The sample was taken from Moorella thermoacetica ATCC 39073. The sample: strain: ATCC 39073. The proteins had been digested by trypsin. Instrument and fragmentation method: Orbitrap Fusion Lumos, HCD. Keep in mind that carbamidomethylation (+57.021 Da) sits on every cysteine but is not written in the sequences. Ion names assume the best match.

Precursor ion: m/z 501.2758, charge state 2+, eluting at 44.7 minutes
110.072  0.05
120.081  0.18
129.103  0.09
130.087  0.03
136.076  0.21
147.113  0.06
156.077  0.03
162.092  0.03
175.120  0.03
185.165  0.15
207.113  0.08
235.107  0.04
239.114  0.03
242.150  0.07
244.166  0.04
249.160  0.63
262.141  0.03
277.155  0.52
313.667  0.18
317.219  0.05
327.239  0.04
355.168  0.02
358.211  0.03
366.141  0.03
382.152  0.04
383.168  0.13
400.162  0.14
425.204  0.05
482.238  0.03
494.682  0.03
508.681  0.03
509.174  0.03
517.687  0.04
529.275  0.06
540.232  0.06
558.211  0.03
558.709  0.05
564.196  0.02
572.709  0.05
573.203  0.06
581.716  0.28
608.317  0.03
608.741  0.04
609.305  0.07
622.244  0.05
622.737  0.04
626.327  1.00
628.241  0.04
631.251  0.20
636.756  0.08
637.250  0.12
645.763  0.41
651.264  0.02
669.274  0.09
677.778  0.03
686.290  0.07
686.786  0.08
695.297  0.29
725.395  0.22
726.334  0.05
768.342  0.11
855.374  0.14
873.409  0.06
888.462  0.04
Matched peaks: y(6) at 626.327 | a(2) at 249.160 | b(2) at 277.155 | y(7) at 725.395 | imm. Y at 136.076 | y(6)^2 at 313.667 | internal PGNN at 383.168 | y(1)-18 at 129.103 | y(6)-17 at 609.305 | y(5) at 529.275 | y(1) at 147.113 | y(2) at 244.166 | y(8) at 888.462 | y(3) at 358.211 | y(1)-17 at 130.087
Match: LYVPGNNPK
Reliability: 99%
Modified residues: none
Chemical formula: C46H72N12O13
Explained intensity: 47%
Bond coverage: 7 of 8
Species: Moorella thermoacetica
Termini: one end was not made by the enzyme
Order not shown by the fragments: G5-N6